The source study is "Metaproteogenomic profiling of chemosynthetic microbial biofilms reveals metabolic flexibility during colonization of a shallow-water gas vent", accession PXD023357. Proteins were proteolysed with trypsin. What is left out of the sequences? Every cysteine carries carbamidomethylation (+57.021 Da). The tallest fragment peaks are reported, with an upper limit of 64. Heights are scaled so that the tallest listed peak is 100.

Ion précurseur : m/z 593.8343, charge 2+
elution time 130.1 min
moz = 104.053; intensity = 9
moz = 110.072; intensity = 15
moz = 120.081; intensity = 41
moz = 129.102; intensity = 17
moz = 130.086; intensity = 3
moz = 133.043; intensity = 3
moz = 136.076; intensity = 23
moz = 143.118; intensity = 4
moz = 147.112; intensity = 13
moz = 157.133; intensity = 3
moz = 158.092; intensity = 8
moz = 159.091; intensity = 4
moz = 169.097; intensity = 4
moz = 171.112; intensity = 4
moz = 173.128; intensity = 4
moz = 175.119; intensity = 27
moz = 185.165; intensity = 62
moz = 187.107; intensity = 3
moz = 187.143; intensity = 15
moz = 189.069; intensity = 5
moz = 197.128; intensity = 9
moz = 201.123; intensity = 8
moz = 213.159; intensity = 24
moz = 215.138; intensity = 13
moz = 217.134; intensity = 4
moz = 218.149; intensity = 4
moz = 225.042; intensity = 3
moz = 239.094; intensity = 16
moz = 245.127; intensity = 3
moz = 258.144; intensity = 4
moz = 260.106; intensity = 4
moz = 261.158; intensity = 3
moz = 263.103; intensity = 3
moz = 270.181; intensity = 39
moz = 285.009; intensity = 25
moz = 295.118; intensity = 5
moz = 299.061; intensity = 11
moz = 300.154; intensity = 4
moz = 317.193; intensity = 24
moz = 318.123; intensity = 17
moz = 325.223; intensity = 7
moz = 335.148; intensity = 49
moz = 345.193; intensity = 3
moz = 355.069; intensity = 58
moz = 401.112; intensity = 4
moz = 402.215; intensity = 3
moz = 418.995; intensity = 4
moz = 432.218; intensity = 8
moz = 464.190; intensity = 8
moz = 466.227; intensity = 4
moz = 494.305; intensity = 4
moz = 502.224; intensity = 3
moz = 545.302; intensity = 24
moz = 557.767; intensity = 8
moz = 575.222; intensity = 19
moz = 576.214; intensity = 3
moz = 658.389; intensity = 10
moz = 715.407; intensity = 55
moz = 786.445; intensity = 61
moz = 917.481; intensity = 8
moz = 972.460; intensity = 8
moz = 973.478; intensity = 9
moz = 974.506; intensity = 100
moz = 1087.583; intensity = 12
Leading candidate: VLGMAGILDAAR, high
Elemental formula: C51H91N15O15S
Backbone bonds with an ion: 10 of 11
Precursor neutral mass: 1185.654 Da
Stretches of unproven order: none
What each peak is: Imm-M = 104.05; int. LG-CO = 143.12; y1-NH3 = 158.09; int. LG = 171.11; y1 = 175.12; a2 = 185.17; int. GM = 189.07; b2 = 213.16; int. GMA = 260.11; b3 = 270.18; int. LDA = 300.15; y3 = 317.19; y4 = 432.22; y5 = 545.30; y6 = 658.39; y7 = 715.41; y8 = 786.45; y9 = 917.48; y10 = 974.51; y11 = 1087.58